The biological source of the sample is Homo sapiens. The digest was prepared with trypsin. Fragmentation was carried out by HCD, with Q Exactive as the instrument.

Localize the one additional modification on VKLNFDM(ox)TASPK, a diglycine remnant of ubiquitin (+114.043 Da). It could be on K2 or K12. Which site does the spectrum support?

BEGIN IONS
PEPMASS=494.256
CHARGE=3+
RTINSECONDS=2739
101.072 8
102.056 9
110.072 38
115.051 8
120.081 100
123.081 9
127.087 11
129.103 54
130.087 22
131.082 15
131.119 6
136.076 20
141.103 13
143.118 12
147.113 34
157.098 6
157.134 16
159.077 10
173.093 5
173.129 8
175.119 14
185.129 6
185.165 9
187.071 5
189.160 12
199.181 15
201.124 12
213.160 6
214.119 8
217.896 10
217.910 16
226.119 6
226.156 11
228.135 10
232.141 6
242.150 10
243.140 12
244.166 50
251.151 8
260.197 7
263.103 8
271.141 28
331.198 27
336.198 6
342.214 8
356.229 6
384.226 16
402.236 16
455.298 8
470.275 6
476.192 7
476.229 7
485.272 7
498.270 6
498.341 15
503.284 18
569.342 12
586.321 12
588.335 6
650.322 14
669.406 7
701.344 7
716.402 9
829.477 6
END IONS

The observation of y1 at 147.113, y2 at 244.166 and y3 at 331.198 is consistent with K2 and inconsistent with K12. The peptide is VK(gg)LNFDM(ox)TASPK, with the modification on K2.

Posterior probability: 0.99
Interpreted peaks: {"120.08": "F immonium", "129.10": "y1-H2O", "244.17": "y2", "147.11": "y1", "331.20": "y3", "130.09": "y1-NH3", "503.28": "y5", "384.23": "y4-H2O", "402.24": "y4", "650.32": "y6", "586.32": "y6-CH4SO", "569.34": "b4", "243.14": "y5-H2O 2+", "226.16": "y2-H2O", "455.30": "b3", "342.21": "b2", "485.27": "y5-H2O", "701.34": "y7-CH4SO", "470.28": "K(gg)LN internal", "157.10": "y3-H2O 2+"}